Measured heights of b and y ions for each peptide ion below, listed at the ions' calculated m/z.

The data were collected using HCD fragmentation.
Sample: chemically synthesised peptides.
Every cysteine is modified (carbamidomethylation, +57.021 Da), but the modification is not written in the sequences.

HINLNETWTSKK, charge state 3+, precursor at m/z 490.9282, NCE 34
[
879.457   179 = y7
822.410   145 = b7
750.414   373 = y6
721.363   560 = b6
662.836   146 = b11^2
649.367   758 = y5
592.320   712 = b5
478.277   674 = b4
463.287   852 = y4
411.709   88 = b7^2
375.711   101 = y6^2
365.193   763 = b3
362.240   385 = y3
325.187   115 = y5^2
275.208   194 = y2
251.150   892 = b2
147.113   1000 = y1
]

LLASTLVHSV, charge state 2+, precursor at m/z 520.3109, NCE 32
[
926.531   131 = y9
813.446   1000 = y8
742.409   298 = y7
655.377   129 = y6
441.246   168 = y4
342.177   678 = y3
298.213   95 = b3
227.175   813 = b2
118.086   62 = y1
]

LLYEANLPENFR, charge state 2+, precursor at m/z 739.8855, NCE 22
[
1365.680   6 = y11
1304.652   8 = b11
1252.596   181 = y10
1157.584   7 = b10
1089.532   156 = y9
1043.541   6 = b9
960.490   237 = y8
914.498   4 = b8
889.453   285 = y7
817.445   234 = b7
775.410   161 = y6
704.361   86 = b6
683.344   27 = y11^2
662.326   1000 = y5
626.801   330 = y10^2
590.318   85 = b5
565.273   17 = y4
519.281   86 = b4
480.749   7 = y8^2
436.230   28 = y3
390.239   76 = b3
322.187   28 = y2
227.175   195 = b2
175.119   27 = y1
]

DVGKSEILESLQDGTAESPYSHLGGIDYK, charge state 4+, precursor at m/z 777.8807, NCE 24
[
1171.620   107 = b11
1069.505   145 = y20^2
1058.536   326 = b10
998.496   109 = y28^3
989.505   147 = y9
971.504   243 = b9
969.447   617 = y18^2
905.418   1000 = y17^2
847.905   624 = y16^2
842.462   257 = b8
819.394   371 = y15^2
768.870   883 = y14^2
736.367   66 = b14^2
733.352   398 = y13^2
729.378   463 = b7
713.339   90 = y20^3
707.857   150 = b13^2
684.329   104 = y19^3
668.830   241 = y12^2
650.343   79 = b12^2
646.634   203 = y18^3
625.314   175 = y11^2
586.314   92 = b11^2
529.772   241 = b10^2
486.256   214 = b9^2
310.176   342 = y2
215.103   200 = b2
147.113   137 = y1
]

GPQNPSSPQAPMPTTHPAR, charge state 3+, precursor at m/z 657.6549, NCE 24
[
1192.542   70 = b12
1007.509   345 = y9
964.448   234 = b10
910.456   54 = y8
908.942   59 = y17^2
844.912   377 = y16^2
814.878   48 = b16^2
787.891   1000 = y15^2
779.416   518 = y7
739.364   75 = y14^2
695.848   60 = y13^2
668.300   133 = b7
652.332   408 = y12^2
539.777   64 = y10^2
504.258   334 = y9^2
397.183   299 = b4
390.212   334 = y7^2
343.209   114 = y3
283.140   74 = b3
175.119   89 = y1
155.081   68 = b2
]

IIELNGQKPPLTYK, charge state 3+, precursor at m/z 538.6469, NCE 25
[
1258.715   2 = y11
1145.631   4 = y10
1031.588   8 = y9
846.508   10 = y7
768.425   2 = b7
750.925   361 = y13^2
718.413   59 = y6
694.383   1000 = y12^2
629.861   97 = y11^2
621.361   9 = y5
573.319   41 = y10^2
516.298   6 = y9^2
469.302   2 = b4
423.758   2 = y7^2
411.224   10 = y3
359.710   7 = y6^2
356.218   13 = b3
310.176   14 = y2
227.175   99 = b2
147.113   19 = y1
]

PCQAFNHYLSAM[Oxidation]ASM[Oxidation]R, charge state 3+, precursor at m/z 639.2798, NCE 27
[
1061.475   246 = y9
909.890   382 = y15^2
898.412   765 = y8
855.357   151 = b7
829.874   363 = y14^2
785.328   839 = y7
765.845   283 = y13^2
730.326   160 = y12^2
718.298   165 = b6
698.296   180 = y6
645.290   119 = b11^2
609.772   157 = b10^2
566.256   535 = b9^2
509.714   983 = b8^2
480.223   164 = y4
428.182   1000 = b7^2
386.149   188 = b3
258.091   632 = b2
175.119   81 = y1
]

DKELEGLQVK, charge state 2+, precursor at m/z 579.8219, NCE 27
[
1012.531   91 = b9
915.515   1000 = y8
913.463   101 = b8
786.472   806 = y7
785.404   78 = b7
673.388   617 = y6
672.320   29 = b6
615.298   183 = b5
544.345   646 = y5
522.308   806 = y9^2
506.769   9 = b9^2
487.324   53 = y4
486.256   266 = b4
458.261   61 = y8^2
457.235   33 = b8^2
393.206   25 = b7^2
374.240   157 = y3
373.172   652 = b3
246.181   229 = y2
244.129   732 = b2
147.113   292 = y1
]